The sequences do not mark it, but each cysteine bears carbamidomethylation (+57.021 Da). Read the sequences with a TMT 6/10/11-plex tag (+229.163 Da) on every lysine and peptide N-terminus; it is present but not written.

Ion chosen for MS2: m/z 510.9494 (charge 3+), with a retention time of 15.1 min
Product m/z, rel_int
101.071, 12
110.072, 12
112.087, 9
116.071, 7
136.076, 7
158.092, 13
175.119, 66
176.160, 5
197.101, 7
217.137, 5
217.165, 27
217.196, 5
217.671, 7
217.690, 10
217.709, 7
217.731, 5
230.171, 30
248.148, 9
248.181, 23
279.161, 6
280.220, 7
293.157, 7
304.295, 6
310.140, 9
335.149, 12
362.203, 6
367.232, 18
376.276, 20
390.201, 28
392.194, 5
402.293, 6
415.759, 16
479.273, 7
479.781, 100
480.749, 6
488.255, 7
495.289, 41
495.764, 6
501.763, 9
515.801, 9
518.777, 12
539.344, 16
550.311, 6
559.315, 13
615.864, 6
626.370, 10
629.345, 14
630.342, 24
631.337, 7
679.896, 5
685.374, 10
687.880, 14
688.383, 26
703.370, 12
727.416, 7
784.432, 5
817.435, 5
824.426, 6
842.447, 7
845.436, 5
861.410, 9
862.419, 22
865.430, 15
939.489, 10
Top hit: HQPPDTSYK
Confidence: very strong
Other contenders: -
Modifications: only the fixed ones
Molecular formula: C63[13C]8H109N15[15N]2O20
Theoretical neutral mass: 1529.8244 Da
Backbone bonds with an ion: 8 of 8
Protein: TBC1 domain family member 4 (Tbc1d4, D3ZGN0)
Organism: Rattus norvegicus
Measured neutral mass: 1529.826 Da
Order not shown by the fragments: none
Ions assigned:
m/z 101.071: Imm-Q
m/z 110.072: Imm-H
m/z 136.076: Imm-Y
m/z 230.171: cleaved tag
m/z 248.148: b2^2+
m/z 310.140: PPD internal
m/z 367.232: b1
m/z 376.276: y1
m/z 495.289: b2
m/z 518.777: y7^2+
m/z 539.344: y2
m/z 626.370: y3
m/z 727.416: y4
m/z 824.426: y5-18
m/z 842.447: y5
m/z 939.489: y6

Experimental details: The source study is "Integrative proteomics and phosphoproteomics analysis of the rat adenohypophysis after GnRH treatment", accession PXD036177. Source organism: Rattus norvegicus. Conditions of this sample: material: adenohypophysis; multiplexed conditions: negative control and GnRH (gonadorelin) treated. The protein sample was treated with trypsin for digestion. Which instrument and fragmentation? Q Exactive HF and HCD.